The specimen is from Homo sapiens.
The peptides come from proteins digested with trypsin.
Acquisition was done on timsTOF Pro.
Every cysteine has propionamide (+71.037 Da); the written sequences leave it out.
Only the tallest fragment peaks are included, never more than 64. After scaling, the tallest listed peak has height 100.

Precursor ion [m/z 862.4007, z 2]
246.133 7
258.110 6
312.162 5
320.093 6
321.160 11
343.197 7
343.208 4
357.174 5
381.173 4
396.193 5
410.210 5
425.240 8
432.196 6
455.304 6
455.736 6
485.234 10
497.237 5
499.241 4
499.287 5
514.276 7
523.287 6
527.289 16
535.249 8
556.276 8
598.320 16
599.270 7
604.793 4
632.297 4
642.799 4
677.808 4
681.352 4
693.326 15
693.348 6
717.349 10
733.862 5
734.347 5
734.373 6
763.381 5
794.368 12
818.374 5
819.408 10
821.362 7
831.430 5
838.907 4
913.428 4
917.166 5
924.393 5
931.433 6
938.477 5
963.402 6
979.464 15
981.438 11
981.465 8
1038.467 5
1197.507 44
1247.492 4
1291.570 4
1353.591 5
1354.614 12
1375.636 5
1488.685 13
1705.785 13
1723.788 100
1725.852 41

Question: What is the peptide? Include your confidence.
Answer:
* AADIGVAM[+15.9949]GQTGTDVCK, secure, 99%

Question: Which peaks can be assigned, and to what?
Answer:
y2+: 321.160
y4+: 535.249
y6+: 693.326
y7+: 794.368
y9+: 979.464
y11+: 1197.507
y11++: 599.270
y13+: 1353.591
y14++: 733.862
b3+: 258.110
b6+: 527.289
b7+: 598.320
y16-NH3++: 818.374
b5-H2O+: 410.210
a6+: 499.287

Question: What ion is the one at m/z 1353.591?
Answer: m/z 1353.591 represents y13+, namely the last 13 residues (GVAMGQTGTDVCK), charge 1+.

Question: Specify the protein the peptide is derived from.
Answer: Calcium-transporting ATPase type 2C member 1 (ATP2C1, P98194), residues 654 to 670.